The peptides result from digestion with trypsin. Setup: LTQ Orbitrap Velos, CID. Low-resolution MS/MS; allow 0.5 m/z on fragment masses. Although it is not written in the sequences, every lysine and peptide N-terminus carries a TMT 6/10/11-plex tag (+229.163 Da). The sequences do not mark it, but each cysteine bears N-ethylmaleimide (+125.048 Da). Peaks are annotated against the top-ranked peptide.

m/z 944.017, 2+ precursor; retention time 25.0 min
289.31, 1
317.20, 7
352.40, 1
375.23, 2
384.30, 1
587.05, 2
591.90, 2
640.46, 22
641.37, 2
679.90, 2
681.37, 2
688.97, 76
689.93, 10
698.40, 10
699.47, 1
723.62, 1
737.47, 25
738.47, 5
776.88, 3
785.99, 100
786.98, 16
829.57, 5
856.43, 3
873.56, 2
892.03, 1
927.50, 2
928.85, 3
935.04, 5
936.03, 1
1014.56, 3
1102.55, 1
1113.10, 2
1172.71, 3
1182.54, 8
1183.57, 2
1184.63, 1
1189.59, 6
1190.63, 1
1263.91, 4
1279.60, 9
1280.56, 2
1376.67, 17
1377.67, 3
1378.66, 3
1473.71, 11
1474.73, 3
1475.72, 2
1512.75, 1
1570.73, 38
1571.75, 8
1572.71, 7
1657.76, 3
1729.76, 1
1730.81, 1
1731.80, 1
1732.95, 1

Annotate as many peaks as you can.
317.20 b_1+
375.23 y_3+
591.90 y_12++
640.46 y_13++
688.97 y_14++
698.40 y_6+
699.47 y_6+ M+1
737.47 y_15++
776.88 y_16-H2O++
785.99 y_16++
856.43 y_8+
873.56 b_7+
935.04 prec-H2O++
1014.56 y_10+
1102.55 b_10+
1182.54 y_12+
1183.57 y_12+ M+1
1189.59 b_11+
1190.63 b_11+ M+1
1279.60 y_13+
1280.56 y_13+ M+1
1376.67 y_14+
1377.67 y_14+ M+1
1473.71 y_15+
1474.73 y_15+ M+1
1512.75 b_14+
1570.73 y_16+
1571.75 y_16+ M+1

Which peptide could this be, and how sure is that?
1. SPPPPPASAASPPESLR [very strong]

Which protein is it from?
cGMP-inhibited 3',5'-cyclic phosphodiesterase 3B (Pde3b, Q61409), residues 15 to 31.